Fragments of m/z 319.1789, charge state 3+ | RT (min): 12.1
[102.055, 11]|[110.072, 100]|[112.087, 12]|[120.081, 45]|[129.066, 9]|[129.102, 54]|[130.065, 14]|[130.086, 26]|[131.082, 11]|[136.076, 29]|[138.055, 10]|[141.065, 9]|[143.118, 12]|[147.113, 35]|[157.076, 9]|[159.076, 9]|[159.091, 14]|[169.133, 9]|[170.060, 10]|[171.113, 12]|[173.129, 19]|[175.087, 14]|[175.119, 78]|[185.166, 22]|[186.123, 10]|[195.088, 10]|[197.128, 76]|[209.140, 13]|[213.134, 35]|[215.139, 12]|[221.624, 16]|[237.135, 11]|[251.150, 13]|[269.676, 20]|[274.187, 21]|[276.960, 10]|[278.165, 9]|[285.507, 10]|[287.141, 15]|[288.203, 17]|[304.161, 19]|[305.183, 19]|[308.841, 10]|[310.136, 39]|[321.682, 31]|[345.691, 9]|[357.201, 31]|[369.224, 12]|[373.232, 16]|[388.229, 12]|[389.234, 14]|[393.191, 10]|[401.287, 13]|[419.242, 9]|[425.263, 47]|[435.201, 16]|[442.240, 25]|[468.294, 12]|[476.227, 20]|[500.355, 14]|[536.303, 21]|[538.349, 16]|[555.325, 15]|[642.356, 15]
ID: ELASLHGTK (99%)
Molecular formula: C41H70N12O14
Precursor mass error: +1.5 ppm
Explained intensity: 30%
From protein: Carboxypeptidase B (CPB1, P15086)
Position in protein: 337-345
Taxon: Homo sapiens
Neutral mass: 954.515 Da
Order not fixed by the main ion series: E1-L2, G7-T8
Assigned peaks:
[102.055, 11] "a1"|[110.072, 100] "imm. H"|[112.087, 12] "n/a"|[120.081, 45] "n/a"|[129.066, 9] "n/a"|[129.102, 54] "y1-H2O"|[130.065, 14] "n/a"|[130.086, 26] "y1-NH3"|[131.082, 11] "n/a"|[136.076, 29] "n/a"|[138.055, 10] "n/a"|[141.065, 9] "n/a"|[143.118, 12] "n/a"|[147.113, 35] "y1"|[157.076, 9] "n/a"|[159.076, 9] "n/a"|[159.091, 14] "n/a"|[169.133, 9] "n/a"|[170.060, 10] "n/a"|[171.113, 12] "n/a"|[173.129, 19] "n/a"|[175.087, 14] "n/a"|[175.119, 78] "n/a"|[185.166, 22] "n/a"|[186.123, 10] "n/a"|[195.088, 10] "n/a"|[197.128, 76] "n/a"|[209.140, 13] "n/a"|[213.134, 35] "n/a"|[215.139, 12] "a2"|[221.624, 16] "y4(2+)"|[237.135, 11] "n/a"|[251.150, 13] "n/a"|[269.676, 20] "n/a"|[274.187, 21] "n/a"|[276.960, 10] "n/a"|[278.165, 9] "y5(2+)"|[285.507, 10] "n/a"|[287.141, 15] "n/a"|[288.203, 17] "n/a"|[304.161, 19] "n/a"|[305.183, 19] "y3"|[308.841, 10] "n/a"|[310.136, 39] "n/a"|[321.682, 31] "y6(2+)"|[345.691, 9] "n/a"|[357.201, 31] "y7(2+)"|[369.224, 12] "n/a"|[373.232, 16] "n/a"|[388.229, 12] "n/a"|[389.234, 14] "n/a"|[393.191, 10] "n/a"|[401.287, 13] "n/a"|[419.242, 9] "n/a"|[425.263, 47] "n/a"|[435.201, 16] "n/a"|[442.240, 25] "y4"|[468.294, 12] "n/a"|[476.227, 20] "n/a"|[500.355, 14] "n/a"|[536.303, 21] "n/a"|[538.349, 16] "n/a"|[555.325, 15] "y5"|[642.356, 15] "y6"

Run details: Source species: Homo sapiens. Recorded for this sample: material: ejaculated spermatozoa. Protease for the digest: trypsin. Fragmented by HCD.